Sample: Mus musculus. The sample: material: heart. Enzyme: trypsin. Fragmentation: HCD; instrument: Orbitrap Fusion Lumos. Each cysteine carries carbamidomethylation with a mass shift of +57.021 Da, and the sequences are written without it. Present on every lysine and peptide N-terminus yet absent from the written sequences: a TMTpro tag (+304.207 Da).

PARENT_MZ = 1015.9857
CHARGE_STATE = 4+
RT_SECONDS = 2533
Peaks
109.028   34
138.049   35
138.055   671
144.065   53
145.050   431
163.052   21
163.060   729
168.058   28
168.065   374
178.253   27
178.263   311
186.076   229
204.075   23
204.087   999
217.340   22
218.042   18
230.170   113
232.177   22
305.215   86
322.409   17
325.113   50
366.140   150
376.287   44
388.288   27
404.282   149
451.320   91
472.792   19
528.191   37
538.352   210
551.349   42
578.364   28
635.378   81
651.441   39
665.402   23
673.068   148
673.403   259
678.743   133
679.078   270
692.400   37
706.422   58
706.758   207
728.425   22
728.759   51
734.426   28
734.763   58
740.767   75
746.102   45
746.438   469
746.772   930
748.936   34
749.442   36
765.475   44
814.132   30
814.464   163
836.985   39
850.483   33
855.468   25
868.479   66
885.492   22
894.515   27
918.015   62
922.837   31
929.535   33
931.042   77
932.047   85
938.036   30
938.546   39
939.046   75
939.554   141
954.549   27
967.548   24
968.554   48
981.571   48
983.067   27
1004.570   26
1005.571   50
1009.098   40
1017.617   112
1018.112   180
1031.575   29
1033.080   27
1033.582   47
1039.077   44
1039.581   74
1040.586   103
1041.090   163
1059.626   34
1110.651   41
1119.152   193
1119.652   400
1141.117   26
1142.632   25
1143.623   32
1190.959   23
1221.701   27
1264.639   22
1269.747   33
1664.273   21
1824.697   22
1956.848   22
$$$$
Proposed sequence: VFNGKDN(HexNAc2Hex10)ISK (confidence 0.90)
Modified residues: an N-glycan of composition HexNAc2Hex10 on N7
Chemical formula: C149[13C]21H281N19[15N]6O85
Precursor mass error: +4.3 ppm
Matched intensity: 56%
Protein match: Platelet glycoprotein 4 (Cd36, Q08857)
Position in protein: 214-223
Protein's organism: Mus musculus
Order taken from the database: G4-D6
Peak annotations:
oxonium HexNAc fragment: 138.055
oxonium HexNAc fragment: 144.065
oxonium HexNAc-2H2O: 168.065
oxonium HexNAc-H2O: 186.076
oxonium HexNAc: 204.087
tag ion: 305.215
oxonium HexHexNAc: 366.140
a1: 376.287
b1: 404.282
y1: 451.320
oxonium Hex2HexNAc: 528.191
y2: 538.352
b2: 551.349
b6²⁺: 635.378
y3: 651.441
b3: 665.402
Y0³⁺: 678.743
Y0³⁺ M+1: 679.078
b7²⁺: 692.400
Y1³⁺: 746.438
Y1³⁺ M+1: 746.772
b8²⁺: 748.936
b8²⁺ M+1: 749.442
y4: 765.475
Y2³⁺: 814.132
Y0²⁺: 1017.617
Y0²⁺ M+1: 1018.112
Y1²⁺: 1119.152
Y1²⁺ M+1: 1119.652
b6: 1269.747